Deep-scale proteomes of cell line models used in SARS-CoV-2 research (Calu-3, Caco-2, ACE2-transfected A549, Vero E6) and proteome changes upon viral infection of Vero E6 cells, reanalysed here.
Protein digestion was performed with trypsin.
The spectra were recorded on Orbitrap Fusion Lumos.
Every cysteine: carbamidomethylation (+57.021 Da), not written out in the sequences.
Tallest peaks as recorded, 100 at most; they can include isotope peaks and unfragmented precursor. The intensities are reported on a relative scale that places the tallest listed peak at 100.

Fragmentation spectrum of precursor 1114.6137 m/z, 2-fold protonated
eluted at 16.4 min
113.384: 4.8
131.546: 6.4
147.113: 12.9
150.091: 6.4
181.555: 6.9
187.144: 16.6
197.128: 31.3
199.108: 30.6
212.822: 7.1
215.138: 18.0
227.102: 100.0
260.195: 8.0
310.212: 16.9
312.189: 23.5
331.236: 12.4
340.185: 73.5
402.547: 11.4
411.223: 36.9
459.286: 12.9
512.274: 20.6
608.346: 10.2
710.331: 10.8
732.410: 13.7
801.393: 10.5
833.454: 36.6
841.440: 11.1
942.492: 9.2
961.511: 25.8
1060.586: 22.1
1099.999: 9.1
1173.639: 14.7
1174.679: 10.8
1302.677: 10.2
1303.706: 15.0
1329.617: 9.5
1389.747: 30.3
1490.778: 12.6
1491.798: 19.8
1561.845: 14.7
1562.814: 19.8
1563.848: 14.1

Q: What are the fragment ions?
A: 147.113 = y1, 260.195 = y2, 331.236 = y3, 459.286 = y4, 732.410 = y6, 833.454 = y7, 961.511 = y8, 1060.586 = y9, 1389.747 = y12, 1490.778 = y13, 1561.845 = y14, 215.138 = b2, 942.492 = y17-NH3^2, 197.128 = b2-H2O, 310.212 = b3-H2O, 187.144 = a2, 340.185 = internal-IPE, 411.223 = internal-PEIA, 512.274 = internal-PEIAT

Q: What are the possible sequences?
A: ITIPEIATSELVQTCLQAIK (very strong, 99%)